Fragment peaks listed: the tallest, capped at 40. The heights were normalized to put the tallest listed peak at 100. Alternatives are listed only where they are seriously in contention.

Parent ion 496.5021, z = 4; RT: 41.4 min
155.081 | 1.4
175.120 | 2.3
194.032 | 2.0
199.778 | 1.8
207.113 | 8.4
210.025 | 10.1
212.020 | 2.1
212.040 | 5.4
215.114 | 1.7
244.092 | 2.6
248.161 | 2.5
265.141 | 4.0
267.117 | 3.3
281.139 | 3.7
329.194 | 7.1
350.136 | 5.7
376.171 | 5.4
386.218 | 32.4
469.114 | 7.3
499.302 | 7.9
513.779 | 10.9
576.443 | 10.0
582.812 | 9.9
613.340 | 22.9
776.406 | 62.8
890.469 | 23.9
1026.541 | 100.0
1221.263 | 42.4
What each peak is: 175.120 y1 +R; 329.194 y3 +PG; 386.218 y4 +G; 499.302 y5 +L; 613.340 y6 +N; 776.406 y7 +Y; 1026.541 y9 +HI; 513.779 y9^2; 215.114 y2-NH3; 155.081 internal GP; 350.136 internal SFD; 376.171 internal THH
Sequences that fit:
  AGASFDVATHHIYNLGPGR | highly likely, 90%
PTMs: none
Chemical formula: C88H131N27O26
Calculated monoisotopic mass: 1981.9759 Da
Mass error: +1.7 ppm
Backbone bonds with an ion: 7 of 18
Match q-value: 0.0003
Precursor neutral mass: 1981.979 Da

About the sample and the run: Protein cleavage by trypsin. Measured on Q Exactive.